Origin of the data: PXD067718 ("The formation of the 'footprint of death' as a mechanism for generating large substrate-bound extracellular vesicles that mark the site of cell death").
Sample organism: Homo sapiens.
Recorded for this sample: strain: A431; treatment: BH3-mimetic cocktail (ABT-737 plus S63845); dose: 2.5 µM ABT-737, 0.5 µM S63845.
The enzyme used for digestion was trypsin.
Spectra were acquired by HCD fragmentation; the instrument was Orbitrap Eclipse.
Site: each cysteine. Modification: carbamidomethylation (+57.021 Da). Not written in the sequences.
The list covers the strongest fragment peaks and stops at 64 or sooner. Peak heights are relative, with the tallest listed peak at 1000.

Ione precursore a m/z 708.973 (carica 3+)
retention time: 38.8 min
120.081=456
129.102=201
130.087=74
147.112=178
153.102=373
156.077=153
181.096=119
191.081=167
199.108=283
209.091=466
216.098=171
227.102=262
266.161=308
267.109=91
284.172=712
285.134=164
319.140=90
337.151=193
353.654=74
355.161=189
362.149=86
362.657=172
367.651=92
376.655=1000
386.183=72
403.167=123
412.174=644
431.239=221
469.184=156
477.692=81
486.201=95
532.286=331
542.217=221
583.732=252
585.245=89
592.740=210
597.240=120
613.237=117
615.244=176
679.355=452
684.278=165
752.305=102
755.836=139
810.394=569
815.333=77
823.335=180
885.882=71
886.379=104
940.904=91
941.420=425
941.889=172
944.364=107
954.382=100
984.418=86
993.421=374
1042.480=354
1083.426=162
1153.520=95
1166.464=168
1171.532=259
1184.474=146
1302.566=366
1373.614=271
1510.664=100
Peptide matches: {"[+42.0106]-PSQMEHAMETMMFTFHK": 0.99}
Modified residues: acetylation on the N-terminus; Formula: C92H137N23O27S4; Share of listed intensity explained: 83%; Bond coverage: 16 of 16; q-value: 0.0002; Taxon: Homo sapiens; Order taken from the database: none
Peak labels: 120.081 -> imm F, 129.102 -> y1-H2O, 130.087 -> y1-NH3, 147.112 -> y1, 199.108 -> a2, 209.091 -> b2-H2O, 216.098 -> int(SQ), 227.102 -> b2, 266.161 -> y2-H2O, 267.109 -> int(EH), 284.172 -> y2, 285.134 -> int(FH), 337.151 -> b3-H2O, 355.161 -> b3, 367.651 -> b6-H2O^2, 376.655 -> b6^2, 386.183 -> int(TFH), 403.167 -> b7-H2O^2, 412.174 -> b7^2, 431.239 -> y3, 469.184 -> int(MEHA), 477.692 -> b8^2, 486.201 -> b4, 532.286 -> y4, 542.217 -> b9^2, 583.732 -> b10-H2O^2, 592.740 -> b10^2, 597.240 -> b5-H2O, 615.244 -> b5, 679.355 -> y5, 752.305 -> b6, 755.836 -> y12^2, 810.394 -> y6, 823.335 -> b7, 885.882 -> y14^2, 886.379 -> y14^2+i, 940.904 -> y15-H2O^2, 954.382 -> b8, 984.418 -> y16-H2O^2, 993.421 -> y16^2, 1042.480 -> y8, 1083.426 -> b9, 1153.520 -> y9-H2O, 1166.464 -> b10-H2O, 1171.532 -> y9, 1184.474 -> b10, 1302.566 -> y10, 1373.614 -> y11, 1510.664 -> y12